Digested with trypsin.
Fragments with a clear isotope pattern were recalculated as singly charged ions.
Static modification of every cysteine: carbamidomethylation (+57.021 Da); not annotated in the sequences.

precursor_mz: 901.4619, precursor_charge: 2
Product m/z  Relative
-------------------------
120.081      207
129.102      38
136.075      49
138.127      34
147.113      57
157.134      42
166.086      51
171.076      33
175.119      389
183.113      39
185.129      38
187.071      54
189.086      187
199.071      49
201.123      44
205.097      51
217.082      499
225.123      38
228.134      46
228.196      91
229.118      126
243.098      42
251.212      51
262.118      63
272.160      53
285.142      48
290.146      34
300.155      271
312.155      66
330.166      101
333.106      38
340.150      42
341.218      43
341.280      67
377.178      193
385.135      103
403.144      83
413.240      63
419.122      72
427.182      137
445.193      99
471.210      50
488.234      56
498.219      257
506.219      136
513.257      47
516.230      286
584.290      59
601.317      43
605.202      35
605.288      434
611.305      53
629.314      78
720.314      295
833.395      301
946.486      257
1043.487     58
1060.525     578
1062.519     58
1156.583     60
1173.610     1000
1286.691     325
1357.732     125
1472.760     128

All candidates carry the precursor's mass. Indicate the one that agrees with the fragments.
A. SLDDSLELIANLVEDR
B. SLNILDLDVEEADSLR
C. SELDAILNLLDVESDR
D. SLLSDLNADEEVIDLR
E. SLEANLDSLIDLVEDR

C. Count of matched b and y ions: 3 for A, 2 for B, 18 for C, 2 for D and 5 for E.

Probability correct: 99%
Fragment assignments:
157.134: internal-AI-CO
175.119: y1
185.129: internal-AI
187.071: internal-DA
189.086: a2
199.071: b2-H2O
201.123: internal-LD-CO
217.082: b2
228.134: internal-LN
229.118: internal-LD
290.146: y2
300.155: internal-LDA
312.155: b3-H2O
330.166: b3
341.218: internal-ILN
377.178: y3
413.240: internal-LDAI
427.182: b4-H2O
445.193: b4
488.234: a5
498.219: b5-H2O
506.219: y4
516.230: b5
601.317: a6
605.288: y5
611.305: b6-H2O
629.314: b6
720.314: y6
833.395: y7
946.486: y8
1060.525: y9
1156.583: y10-NH3
1173.610: y10
1286.691: y11
1357.732: y12
1472.760: y13